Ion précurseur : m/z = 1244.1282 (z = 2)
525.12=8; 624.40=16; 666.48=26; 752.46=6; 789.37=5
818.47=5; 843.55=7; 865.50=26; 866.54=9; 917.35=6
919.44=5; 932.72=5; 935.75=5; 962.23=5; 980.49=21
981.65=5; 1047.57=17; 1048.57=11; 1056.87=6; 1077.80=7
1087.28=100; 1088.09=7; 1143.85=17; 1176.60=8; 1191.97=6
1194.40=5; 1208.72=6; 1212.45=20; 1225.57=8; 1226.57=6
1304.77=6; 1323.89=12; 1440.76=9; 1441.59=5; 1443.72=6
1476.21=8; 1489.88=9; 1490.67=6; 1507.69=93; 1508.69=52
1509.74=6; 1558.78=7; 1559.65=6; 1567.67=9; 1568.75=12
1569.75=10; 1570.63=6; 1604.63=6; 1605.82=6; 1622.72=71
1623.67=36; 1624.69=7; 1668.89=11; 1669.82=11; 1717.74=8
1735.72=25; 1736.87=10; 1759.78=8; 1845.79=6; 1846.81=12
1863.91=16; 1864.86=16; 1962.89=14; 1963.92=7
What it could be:
#1 SNIPIVQIDPSFEGM(+15.99)DGGPGSLIK [99%]
Molecular formula: C109H175N27O37S
Mass error: +2.2 ppm
Share of listed intensity explained: 69%
Bond coverage: 11 of 23
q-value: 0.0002
Order not fixed by the main ion series: S1-N2, P4-I5, P10-F12, G14-M15, G17-K24
Marked peaks: 624.40 b6; 752.46 b7; 843.55 y9; 865.50 b8; 866.54 b8 13C; 980.49 b9; 981.65 b9 13C; 1047.57 y11; 1048.57 y11 13C; 1087.28 y21²⁺; 1143.85 y22²⁺; 1176.60 y12; 1440.76 b13; 1441.59 b13 13C; 1507.69 y15; 1508.69 y15 13C; 1604.63 y16-H2O; 1605.82 y16-NH3; 1622.72 y16; 1623.67 y16 13C; 1717.74 y17-H2O; 1735.72 y17; 1736.87 y17 13C; 1759.78 b16; 1846.81 y18-NH3; 1863.91 y18; 1864.86 y18 13C; 1962.89 y19; 1963.92 y19 13C

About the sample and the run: organism=Ceratopteris richardii. Sample conditions: run type: fraction series; material: frond extract; extract: native extract, size exclusion chromatography. The sample was digested using trypsin. Source instrument: Orbitrap Fusion. Expect fragment mass errors of up to 0.5 m/z.